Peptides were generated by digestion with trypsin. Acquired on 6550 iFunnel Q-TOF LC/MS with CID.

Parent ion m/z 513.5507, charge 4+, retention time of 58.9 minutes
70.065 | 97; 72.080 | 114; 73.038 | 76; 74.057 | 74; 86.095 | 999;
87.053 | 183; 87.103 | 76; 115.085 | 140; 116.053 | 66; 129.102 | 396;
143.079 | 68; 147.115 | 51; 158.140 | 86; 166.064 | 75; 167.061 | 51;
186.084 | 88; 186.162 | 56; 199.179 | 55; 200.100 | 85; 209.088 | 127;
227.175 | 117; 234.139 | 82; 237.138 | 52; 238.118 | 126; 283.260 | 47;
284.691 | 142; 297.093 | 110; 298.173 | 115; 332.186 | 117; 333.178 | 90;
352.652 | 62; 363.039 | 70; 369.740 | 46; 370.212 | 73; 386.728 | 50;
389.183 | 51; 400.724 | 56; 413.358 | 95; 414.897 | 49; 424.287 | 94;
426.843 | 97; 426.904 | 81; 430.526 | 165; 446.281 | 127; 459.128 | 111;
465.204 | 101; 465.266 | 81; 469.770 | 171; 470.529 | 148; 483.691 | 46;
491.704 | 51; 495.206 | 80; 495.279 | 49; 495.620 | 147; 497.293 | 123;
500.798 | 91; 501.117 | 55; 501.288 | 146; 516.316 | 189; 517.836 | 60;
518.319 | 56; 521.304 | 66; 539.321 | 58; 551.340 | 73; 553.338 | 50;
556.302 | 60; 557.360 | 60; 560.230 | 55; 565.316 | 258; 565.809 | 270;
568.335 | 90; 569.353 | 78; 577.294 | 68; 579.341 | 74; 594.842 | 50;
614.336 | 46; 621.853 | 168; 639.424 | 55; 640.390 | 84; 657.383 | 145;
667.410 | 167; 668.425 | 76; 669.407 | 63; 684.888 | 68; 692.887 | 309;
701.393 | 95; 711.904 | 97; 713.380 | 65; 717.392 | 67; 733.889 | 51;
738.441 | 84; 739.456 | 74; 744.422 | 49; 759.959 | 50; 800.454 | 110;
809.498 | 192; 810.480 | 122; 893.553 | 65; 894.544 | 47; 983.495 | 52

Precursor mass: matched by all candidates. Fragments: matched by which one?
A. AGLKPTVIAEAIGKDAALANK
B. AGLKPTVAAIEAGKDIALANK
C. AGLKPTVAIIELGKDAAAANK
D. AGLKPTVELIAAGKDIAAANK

The answer is B, AGLKPTVAAIEAGKDIALANK.

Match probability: 99%
Fragment assignments: imm P (70.065); imm V (72.080); imm L/I (86.095); y1-H2O+ (129.102); y1+ (147.115); PTV internal (298.173); y9++ (465.266); y15+++ (495.279); y10++ (500.798); y5+ (516.316); y11-H2O++ (556.302); y11++ (565.316); b6+ (568.335); y12++ (621.853); y13++ (657.383); b7+ (667.410); y14++ (692.887); b15++ (711.904); b8+ (738.441); y7+ (744.422); b9+ (809.498)